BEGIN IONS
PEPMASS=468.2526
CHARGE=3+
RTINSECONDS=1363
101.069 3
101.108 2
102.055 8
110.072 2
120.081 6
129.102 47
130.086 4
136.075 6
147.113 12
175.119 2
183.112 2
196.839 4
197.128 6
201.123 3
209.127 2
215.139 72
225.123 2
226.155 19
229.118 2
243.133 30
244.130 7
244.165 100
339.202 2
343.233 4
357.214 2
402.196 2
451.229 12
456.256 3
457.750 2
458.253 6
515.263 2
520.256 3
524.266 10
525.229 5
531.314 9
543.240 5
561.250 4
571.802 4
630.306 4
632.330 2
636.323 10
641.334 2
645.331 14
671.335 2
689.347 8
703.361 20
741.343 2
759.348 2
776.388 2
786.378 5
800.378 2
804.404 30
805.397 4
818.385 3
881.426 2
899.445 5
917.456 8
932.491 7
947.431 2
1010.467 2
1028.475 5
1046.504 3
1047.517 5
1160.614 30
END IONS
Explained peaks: 147.113 = y1 +K, 244.165 = y2 +P, 343.233 = y3 +V, 531.314 = y5 +ST, 703.361 = y7 +GD, 804.404 = y8 +T, 524.266 = y10++ +DK, 1160.614 = y11 +L, 645.331 = y12++ +E, 243.133 = b2 +LE, 129.102 = y1-H2O, 130.086 = y1-NH3, 226.155 = y2-H2O, 457.750 = y9-H2O++, 515.263 = y10-H2O++, 571.802 = y11-H2O++, 636.323 = y12-H2O++, 225.123 = b2-H2O, 215.139 = a2, 183.112 = int(TV-H2O), 197.128 = int(VP), 201.123 = int(TV), 229.118 = int(LD), 244.130 = int(DK), 357.214 = int(LDK), 402.196 = int(DKTG), 101.108 = immonium K, 102.055 = immonium E
Suggested sequence: LELDKTGDSTVPK
Confidence: secure
PTMs: none; Elemental formula: C60H103N15O23; Calculated monoisotopic mass: 1401.7351 Da; Mass error: +0.6 ppm; Bond coverage: 9 of 12; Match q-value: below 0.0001; Protein's organism: Sordaria macrospora; Neutral mass: 1401.736 Da

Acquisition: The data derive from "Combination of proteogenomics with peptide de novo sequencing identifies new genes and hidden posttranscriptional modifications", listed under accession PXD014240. Species of origin: Sordaria macrospora. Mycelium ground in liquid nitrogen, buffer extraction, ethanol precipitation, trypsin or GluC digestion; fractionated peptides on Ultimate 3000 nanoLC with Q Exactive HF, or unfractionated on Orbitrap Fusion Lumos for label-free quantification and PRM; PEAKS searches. Sample conditions: strain: R19027 (wild type); genotype: wild type; genome: PRJNA391581; material: mycelium; time: 7 days; medium: BMM liquid medium; method: trypsin digestion, pH 8. Digestion: trypsin.